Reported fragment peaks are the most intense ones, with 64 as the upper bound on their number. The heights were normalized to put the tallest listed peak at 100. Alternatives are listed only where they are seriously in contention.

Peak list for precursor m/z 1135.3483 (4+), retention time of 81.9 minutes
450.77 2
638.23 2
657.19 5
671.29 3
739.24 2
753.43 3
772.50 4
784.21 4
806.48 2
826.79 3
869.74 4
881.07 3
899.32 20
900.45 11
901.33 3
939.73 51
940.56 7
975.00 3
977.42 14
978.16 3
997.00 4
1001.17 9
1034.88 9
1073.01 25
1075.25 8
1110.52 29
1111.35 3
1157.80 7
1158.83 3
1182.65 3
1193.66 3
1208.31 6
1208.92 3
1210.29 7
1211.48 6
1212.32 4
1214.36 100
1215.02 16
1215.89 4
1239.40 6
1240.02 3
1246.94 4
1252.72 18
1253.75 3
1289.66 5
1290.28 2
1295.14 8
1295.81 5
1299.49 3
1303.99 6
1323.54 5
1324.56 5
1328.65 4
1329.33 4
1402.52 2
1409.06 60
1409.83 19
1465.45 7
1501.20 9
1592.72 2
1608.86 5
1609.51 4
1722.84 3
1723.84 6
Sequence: IEYC(+45.99)TQDPDVINTALPIEYGPLVEEEEK(+304.21)VPVRPK(+304.21), probability 99%
Modifications: methylthio (MMTS) blocking on C4, a TMTpro tag on K28 and a TMTpro tag on K34
Molecular formula: C191[13C]14H327N43[15N]4O63S2
Calculated monoisotopic mass: 4537.3621 Da
Precursor mass error: +0.4 ppm
Explained intensity: 65%
Cleavages seen: 8 of 33
From protein: ALK tyrosine kinase receptor (ALK, Q9UM73)
Residues: 1383-1416
Organism: Homo sapiens
Order not fixed by the main ion series: I1-Q6, P8-V10, P16-K34
Assignments:
784.21	b6
899.32	b7
939.73	y19^3+
977.42	y20^3+
978.16	b8-H2O
1001.17	y21^3+
1034.88	y22^3+
1073.01	y23^3+
1110.52	y24^3+
1210.29	b10
1211.48	b10 iso1
1214.36	y27^3+
1252.72	y28^3+
1323.54	b11
1324.56	b11 iso1
1409.06	y19^2+
1465.45	y20^2+
1501.20	y21^2+
1609.51	b14
1722.84	b15

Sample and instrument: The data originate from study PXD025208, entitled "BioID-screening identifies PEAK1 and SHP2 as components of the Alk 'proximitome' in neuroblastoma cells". Organism(s): Homo sapiens. Sample conditions: strain: neuroblastoma cell line expressing inducible ALK-BirA*; material: cells; extract: streptavidin pull-down of biotinylated proteins. Digested with trypsin. Instrument: Orbitrap Fusion Lumos; fragmentation: CID. The fragment scans are low resolution (about ±0.5 m/z).